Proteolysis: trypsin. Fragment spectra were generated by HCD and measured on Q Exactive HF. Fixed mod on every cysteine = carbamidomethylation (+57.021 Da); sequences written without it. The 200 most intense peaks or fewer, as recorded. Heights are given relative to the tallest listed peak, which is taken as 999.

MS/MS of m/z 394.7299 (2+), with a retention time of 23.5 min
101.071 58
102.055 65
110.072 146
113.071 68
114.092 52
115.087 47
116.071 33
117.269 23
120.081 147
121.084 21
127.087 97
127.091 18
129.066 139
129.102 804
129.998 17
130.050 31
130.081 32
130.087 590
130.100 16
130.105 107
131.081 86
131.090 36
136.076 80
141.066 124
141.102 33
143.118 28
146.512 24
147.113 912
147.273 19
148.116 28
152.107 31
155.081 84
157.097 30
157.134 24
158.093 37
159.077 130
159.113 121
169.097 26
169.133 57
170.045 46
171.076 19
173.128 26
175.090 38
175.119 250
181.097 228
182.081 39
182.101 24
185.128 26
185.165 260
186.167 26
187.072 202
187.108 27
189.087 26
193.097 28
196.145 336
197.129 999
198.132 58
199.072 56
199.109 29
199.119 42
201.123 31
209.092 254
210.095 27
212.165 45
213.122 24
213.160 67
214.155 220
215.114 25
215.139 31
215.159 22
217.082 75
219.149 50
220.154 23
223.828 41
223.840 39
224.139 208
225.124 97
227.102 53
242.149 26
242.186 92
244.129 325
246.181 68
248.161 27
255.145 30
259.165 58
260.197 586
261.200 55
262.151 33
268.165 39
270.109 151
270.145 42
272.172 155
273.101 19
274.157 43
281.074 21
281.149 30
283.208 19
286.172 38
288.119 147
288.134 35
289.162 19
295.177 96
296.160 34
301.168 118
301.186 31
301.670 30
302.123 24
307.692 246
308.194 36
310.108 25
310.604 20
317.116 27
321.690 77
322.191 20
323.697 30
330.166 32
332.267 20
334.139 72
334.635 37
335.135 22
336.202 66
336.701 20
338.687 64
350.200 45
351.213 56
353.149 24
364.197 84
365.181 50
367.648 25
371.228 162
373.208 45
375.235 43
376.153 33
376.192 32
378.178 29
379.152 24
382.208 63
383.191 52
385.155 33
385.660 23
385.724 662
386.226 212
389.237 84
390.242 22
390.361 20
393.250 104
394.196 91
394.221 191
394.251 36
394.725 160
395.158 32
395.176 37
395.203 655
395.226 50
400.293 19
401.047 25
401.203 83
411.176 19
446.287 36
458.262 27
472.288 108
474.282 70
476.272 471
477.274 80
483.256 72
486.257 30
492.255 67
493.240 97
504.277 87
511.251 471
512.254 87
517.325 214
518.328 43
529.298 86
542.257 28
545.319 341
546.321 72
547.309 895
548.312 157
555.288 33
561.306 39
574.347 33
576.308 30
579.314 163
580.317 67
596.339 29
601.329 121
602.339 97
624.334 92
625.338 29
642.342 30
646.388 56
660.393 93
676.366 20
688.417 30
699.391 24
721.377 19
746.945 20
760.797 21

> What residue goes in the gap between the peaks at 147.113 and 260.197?
gap=113.084; residue=leucine or isoleucine (L/I); residue mass=113.084

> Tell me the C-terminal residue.
Lysine (K).

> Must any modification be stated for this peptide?
Nope.

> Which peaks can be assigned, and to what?
y1 at 147.113, y5 at 547.309, y1-H2O at 129.102, precursor-H2O 2+ at 385.724, y1-NH3 at 130.087, y2 at 260.197, y4 at 476.272, b5-H2O at 511.251, a2 at 214.155, precursor-H2O 2+ iso1 at 386.226, b2-H2O at 224.139, y3-H2O at 371.228, y5 iso1 at 548.312, internal-ASE-H2O at 270.109, internal-ASE at 288.119, b2-NH3 at 225.124, b3-H2O at 295.177, y6 at 660.393, y2-H2O at 242.186, b6-H2O at 624.334, b5-H2O iso1 at 512.254, y5-H2O at 529.298, y3 at 389.237, internal-LASE at 401.203, y4 iso1 at 477.274, immonium E at 102.055, b4-H2O at 382.208, a1 at 101.071, y2 iso1 at 261.200, b4-NH3 at 383.191, y5 2+ at 274.157, b3-NH3 at 296.160, internal-SEL at 330.166, b6 at 642.342, b6-H2O iso1 at 625.338, y1 iso1 at 148.116, y4-H2O at 458.262, b2 at 242.149, a2 iso1 at 215.159, y3 iso1 at 390.242

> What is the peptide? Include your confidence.
QLASELK [0.99]